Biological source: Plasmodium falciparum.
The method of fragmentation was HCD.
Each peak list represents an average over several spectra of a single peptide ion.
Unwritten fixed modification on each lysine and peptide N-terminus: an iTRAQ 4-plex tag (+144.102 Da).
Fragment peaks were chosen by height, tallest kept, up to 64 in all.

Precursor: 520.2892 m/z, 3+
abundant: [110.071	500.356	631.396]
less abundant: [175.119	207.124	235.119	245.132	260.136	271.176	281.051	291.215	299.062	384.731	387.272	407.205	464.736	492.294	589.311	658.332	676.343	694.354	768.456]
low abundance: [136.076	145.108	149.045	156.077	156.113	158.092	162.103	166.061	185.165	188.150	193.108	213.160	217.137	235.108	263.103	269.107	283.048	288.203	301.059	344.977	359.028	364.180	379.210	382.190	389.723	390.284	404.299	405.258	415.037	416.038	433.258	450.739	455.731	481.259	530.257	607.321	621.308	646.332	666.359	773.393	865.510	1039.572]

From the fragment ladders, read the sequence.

The precursor sits at m/z 520.2892 with charge 3+, so the neutral mass is 1557.846 Da.

From a start of water plus a proton (19.018), the y ions read from the C-terminal end:
y1 175.119: +156.101 = R
y2 288.203: +113.084 = L/I
y3 387.272: +99.069 = V
y4 500.356: +113.084 = L/I
y5 631.396: +131.040 = M
y6 768.456: +137.060 = H
y7 865.510: +97.054 = P
y9 1039.572: +174.062 = a gap, perhaps A + C, or S + S
The gap from the last y ion to the whole peptide (MH+) is 519.28, which corresponds to a gap that this step does not resolve

b series read N-terminus first; origin at a proton (1.007):
b1 260.136: +259.129 = D with the terminal +144.10
b2 407.205: +147.069 = F
b4 607.321: +200.116 = a gap, perhaps L/I + S, or T + V
b5 694.354: +87.033 = S

Across the two ladders, b 407.205 to the complement of y 1039.572: 113.08 = L/I
Across the two ladders, b 607.321 to the complement of y 1039.572: 87.03 = S

DFISSPHMIVIR matches; calculated mass 1557.846 Da. Note that the steps do not separate L from I.

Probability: 99%
Peak assignments: 110.071 -> immonium H, 145.108 -> cleaved tag, 158.092 -> y1-NH3, 175.119 -> y1, 185.165 -> int(IV-CO), 207.124 -> int(PH-CO), 213.160 -> int(IV), 217.137 -> int(MI-CO), 235.119 -> int(PH), 245.132 -> int(MI), 260.136 -> b1, 269.107 -> int(HM), 271.176 -> y2-NH3, 288.203 -> y2, 379.210 -> a2, 382.190 -> int(HMI), 384.731 -> y6²⁺, 387.272 -> y3, 407.205 -> b2, 433.258 -> y7²⁺, 455.731 -> b7-H2O²⁺, 464.736 -> b7²⁺, 481.259 -> int(HMIV), 492.294 -> a3, 500.356 -> y4, 530.257 -> b8²⁺, 589.311 -> b4-H2O, 607.321 -> b4, 631.396 -> y5, 666.359 -> a5, 676.343 -> b5-H2O, 694.354 -> b5, 768.456 -> y6, 773.393 -> b6-H2O, 865.510 -> y7, 1039.572 -> y9